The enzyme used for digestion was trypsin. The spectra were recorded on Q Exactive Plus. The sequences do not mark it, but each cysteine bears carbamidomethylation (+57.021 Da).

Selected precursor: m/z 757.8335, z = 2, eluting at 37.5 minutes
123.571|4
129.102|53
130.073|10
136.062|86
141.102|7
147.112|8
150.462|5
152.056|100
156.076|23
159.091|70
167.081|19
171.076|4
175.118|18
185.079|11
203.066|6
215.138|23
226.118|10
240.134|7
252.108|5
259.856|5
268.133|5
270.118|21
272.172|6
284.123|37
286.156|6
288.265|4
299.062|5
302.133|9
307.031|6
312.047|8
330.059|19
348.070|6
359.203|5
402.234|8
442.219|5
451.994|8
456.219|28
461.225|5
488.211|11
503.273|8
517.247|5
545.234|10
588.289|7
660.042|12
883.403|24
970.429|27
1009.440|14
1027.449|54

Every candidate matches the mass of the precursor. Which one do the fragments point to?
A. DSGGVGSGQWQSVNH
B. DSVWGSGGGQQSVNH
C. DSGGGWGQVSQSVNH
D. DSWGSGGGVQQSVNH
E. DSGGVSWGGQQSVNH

Candidate B, DSVWGSGGGQQSVNH. b and y ions matched in the spectrum: 4 for A, 10 for B, 4 for C, 4 for D and 4 for E.

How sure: firm, 99%
Assigned peaks: 156.076 [y1]; 159.091 [immonium W]; 203.066 [b2]; 252.108 [y2-H2O]; 270.118 [y2]; 284.123 [b3-H2O]; 302.133 [b3]; 456.219 [y4]; 488.211 [b4]; 545.234 [b5]; 883.403 [y9]; 970.429 [y10]; 1009.440 [y11-H2O]; 1027.449 [y11]